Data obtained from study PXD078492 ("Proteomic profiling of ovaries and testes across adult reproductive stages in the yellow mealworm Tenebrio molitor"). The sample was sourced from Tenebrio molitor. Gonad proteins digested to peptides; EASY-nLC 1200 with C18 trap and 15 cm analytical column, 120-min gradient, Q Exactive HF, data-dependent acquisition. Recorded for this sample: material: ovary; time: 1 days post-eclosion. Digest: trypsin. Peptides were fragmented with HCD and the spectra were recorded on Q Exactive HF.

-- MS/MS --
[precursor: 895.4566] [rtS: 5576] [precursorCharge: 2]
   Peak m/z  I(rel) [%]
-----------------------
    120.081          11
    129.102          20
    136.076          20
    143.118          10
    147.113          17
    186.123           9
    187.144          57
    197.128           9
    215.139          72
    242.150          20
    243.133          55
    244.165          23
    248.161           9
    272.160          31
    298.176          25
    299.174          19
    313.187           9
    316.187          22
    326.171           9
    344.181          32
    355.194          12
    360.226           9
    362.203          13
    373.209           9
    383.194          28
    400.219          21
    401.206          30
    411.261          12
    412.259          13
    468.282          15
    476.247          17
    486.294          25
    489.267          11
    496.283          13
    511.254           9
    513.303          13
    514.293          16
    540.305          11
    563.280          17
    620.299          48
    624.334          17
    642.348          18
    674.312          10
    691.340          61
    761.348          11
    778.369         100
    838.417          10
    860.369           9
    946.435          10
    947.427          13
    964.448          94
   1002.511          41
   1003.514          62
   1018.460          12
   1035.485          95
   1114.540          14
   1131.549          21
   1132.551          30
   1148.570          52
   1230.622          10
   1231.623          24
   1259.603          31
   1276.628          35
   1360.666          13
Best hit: LETGIQLAWSAGSNNTK
Confidence: 0.99
Formula: C77H124N22O27
Monoisotopic mass: 1788.9006 Da
Mass error: -1.1 ppm
Share of listed intensity explained: 68%
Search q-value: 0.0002
Source protein: Voltage-dependent anion-selective channel (GEV33_012899, A0A8J6H801)
Location: 325-341
Species: Tenebrio molitor
Observed mass: 1788.899 Da
Identified fragments: [(778.37, "y8"), (1035.49, "y10"), (964.45, "y9"), (215.14, "a2"), (691.34, "y7"), (243.13, "b2"), (1148.57, "y11"), (620.30, "y6"), (1276.63, "y12"), (344.18, "b3"), (272.16, "internal TGI"), (1259.60, "y12-NH3"), (401.21, "b4"), (383.19, "b4-H2O"), (316.19, "a3"), (400.22, "internal TGIQ"), (1131.55, "y11-NH3"), (242.15, "internal IQ"), (129.10, "y1-H2O"), (299.17, "internal GIQ"), (642.35, "b6"), (563.28, "y5"), (624.33, "b6-H2O"), (147.11, "y1"), (476.25, "y4"), (947.43, "y9-NH3"), (362.20, "y3"), (412.26, "internal GIQL"), (1018.46, "y10-NH3"), (761.35, "y8-NH3"), (674.31, "y7-NH3"), (946.44, "y9-H2O"), (373.21, "a4"), (248.16, "y2"), (313.19, "internal QLA"), (326.17, "b3-H2O")]